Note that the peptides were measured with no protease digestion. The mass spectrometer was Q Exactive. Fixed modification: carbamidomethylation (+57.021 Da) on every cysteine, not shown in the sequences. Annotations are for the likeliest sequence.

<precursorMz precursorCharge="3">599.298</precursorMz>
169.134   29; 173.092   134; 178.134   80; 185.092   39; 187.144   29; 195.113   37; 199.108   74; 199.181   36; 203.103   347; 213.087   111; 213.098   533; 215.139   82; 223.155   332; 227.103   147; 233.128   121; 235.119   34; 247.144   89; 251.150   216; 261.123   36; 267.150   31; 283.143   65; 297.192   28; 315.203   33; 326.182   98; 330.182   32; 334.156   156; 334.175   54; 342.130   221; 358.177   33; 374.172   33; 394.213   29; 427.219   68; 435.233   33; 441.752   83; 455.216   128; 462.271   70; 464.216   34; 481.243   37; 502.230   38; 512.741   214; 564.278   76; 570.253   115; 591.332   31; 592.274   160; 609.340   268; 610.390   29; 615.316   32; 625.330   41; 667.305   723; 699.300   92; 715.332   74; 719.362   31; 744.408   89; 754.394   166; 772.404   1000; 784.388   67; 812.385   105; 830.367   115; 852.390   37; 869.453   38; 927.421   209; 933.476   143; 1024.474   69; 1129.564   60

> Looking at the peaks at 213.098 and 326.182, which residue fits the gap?
The gap equals 113.084 and corresponds to leucine or isoleucine (L/I), which has a residue mass of 113.084.

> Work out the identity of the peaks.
{"y2": 213.098, "y3": 326.182, "y5": 570.253, "y6": 667.305, "y6 2+": 334.156, "y7": 830.367, "y8": 927.421, "y8 2+": 464.216, "y9": 1024.474, "y9 2+": 512.741, "b3": 315.203, "b4": 462.271, "b5": 609.340, "b6": 772.404, "b7": 869.453, "b7 2+": 435.233, "b9": 1129.564, "b2-NH3": 199.108, "b3-H2O": 297.192, "b5-H2O": 591.332, "b6-H2O": 754.394, "a6": 744.408, "int. PD-CO": 185.092, "int. PP": 195.113, "int. PD": 213.087, "int. IH-CO": 223.155, "int. YP-CO": 233.128, "int. VF": 247.144, "int. IH": 251.150, "int. YP": 261.123, "int. SVF": 334.175, "int. PDE": 342.130, "int. YPP": 358.177, "int. VFF": 394.213, "int. PDEI": 455.216, "int. SVFF": 481.243, "int. PDEIH": 592.274, "int. PPYPDE": 699.300, "int. PYPDEI": 715.332}

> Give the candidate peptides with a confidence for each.
#1 KSVFFYPPYPDEIHG, probability 99%

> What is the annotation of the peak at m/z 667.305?
The peak at m/z 667.305 is assigned to y6, which represents the last 6 residues (PDEIHG), charge 1+.

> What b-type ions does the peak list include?
b3, b4, b5, b6, b7 and b9.